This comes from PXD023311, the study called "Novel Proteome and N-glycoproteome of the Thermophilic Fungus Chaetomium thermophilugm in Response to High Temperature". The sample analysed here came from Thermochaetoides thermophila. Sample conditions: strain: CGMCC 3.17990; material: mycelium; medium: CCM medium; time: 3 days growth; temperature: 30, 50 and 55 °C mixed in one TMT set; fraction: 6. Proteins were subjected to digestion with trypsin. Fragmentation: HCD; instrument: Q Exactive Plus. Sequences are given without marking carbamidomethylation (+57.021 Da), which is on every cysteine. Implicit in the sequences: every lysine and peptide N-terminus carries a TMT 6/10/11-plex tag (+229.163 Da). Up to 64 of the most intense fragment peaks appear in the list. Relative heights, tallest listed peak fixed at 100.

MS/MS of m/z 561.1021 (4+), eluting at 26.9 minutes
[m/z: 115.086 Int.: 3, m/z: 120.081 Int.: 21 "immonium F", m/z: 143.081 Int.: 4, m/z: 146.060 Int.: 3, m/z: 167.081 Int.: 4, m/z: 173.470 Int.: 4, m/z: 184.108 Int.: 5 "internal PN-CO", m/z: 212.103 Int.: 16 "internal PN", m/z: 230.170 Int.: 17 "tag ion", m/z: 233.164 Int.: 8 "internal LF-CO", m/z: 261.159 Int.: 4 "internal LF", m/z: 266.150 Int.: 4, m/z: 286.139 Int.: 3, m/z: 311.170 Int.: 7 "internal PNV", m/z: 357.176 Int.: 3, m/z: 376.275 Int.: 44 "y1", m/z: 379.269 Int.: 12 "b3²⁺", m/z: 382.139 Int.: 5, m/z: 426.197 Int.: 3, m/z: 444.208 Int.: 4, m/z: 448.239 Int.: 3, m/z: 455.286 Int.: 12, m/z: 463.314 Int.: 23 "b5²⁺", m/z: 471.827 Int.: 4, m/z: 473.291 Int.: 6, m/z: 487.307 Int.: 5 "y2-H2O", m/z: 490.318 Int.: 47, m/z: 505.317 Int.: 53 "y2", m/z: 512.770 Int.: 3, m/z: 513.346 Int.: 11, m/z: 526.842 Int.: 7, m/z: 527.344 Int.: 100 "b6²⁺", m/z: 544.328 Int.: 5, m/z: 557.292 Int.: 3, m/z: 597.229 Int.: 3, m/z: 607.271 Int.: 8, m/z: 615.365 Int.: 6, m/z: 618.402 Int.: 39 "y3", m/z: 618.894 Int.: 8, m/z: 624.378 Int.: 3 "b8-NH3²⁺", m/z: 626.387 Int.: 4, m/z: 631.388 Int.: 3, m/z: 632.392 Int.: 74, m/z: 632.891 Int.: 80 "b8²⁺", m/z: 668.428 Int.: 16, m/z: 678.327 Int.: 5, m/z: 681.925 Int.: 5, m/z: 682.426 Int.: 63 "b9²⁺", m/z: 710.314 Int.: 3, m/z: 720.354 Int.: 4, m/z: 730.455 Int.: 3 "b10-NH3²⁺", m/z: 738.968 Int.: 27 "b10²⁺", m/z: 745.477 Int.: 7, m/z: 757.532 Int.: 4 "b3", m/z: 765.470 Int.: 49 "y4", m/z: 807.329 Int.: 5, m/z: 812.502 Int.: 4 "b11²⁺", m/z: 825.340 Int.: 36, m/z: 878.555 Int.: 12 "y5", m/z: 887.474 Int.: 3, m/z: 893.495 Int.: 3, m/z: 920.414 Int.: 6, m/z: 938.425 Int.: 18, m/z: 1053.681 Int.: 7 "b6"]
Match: GKLPAQPNVLFLEK (high)
Modified residues: only the fixed ones
Calculated mass: 2240.3865 Da
Matched intensity: 63%
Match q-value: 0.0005
Protein: L-ornithine N(5)-monooxygenase [NAD(P)H] (CTHT_0021170, G0S8B7)
Species: Chaetomium thermophilum
Stretches of unproven order: G1-L3, P4-A5, P7-N8